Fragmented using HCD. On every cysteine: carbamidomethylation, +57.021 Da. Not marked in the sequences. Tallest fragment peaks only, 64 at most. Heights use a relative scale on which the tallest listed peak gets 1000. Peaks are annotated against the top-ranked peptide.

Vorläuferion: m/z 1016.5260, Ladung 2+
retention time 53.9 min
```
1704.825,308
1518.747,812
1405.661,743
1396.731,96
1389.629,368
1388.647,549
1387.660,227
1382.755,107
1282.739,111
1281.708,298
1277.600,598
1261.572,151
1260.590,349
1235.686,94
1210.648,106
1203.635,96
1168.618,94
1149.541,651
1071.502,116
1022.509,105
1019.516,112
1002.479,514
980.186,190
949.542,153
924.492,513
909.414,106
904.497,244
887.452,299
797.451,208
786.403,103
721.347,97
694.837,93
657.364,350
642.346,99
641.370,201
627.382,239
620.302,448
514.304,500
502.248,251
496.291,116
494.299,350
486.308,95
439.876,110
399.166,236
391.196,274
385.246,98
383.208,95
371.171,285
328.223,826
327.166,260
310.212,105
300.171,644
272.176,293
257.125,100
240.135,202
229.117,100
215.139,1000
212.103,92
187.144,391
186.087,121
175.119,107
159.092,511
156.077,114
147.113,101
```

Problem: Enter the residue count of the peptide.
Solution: 16 amino acid residues.

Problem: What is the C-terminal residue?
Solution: That is lysine (K).

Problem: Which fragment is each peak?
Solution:
m/z 147.113: y1
m/z 494.299: y4
m/z 657.364: y5
m/z 786.403: y6
m/z 887.452: y7
m/z 1002.479: y8
m/z 1149.541: y9
m/z 1277.600: y10
m/z 1405.661: y11
m/z 1518.747: y12
m/z 1704.825: y13
m/z 215.139: b2
m/z 328.223: b3
m/z 514.304: b4
m/z 627.382: b5
m/z 1260.590: y10-NH3
m/z 1387.660: y11-H2O
m/z 1388.647: y11-NH3
m/z 310.212: b3-H2O
m/z 496.291: b4-H2O
m/z 187.144: a2
m/z 486.308: a4
m/z 257.125: int QQ
m/z 272.176: int LW-CO
m/z 300.171: int LW
m/z 159.092: Imm-W

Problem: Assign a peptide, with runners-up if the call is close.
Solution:
1. TLLWLQQFDTEYSFLK | high

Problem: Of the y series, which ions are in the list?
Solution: y1, y4, y5, y6, y7, y8, y9, y10, y11, y12 and y13.

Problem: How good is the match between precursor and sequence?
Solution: Against the calculated m/z of 1016.5249, the error is +1.0 ppm.

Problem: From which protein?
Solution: E3 ubiquitin-protein ligase RNF213 (RNF213, Q63HN8), residues 3345 to 3360.

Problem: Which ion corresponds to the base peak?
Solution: m/z 215.139 is identified as b2, representing the first 2 residues (TL), charge 1+.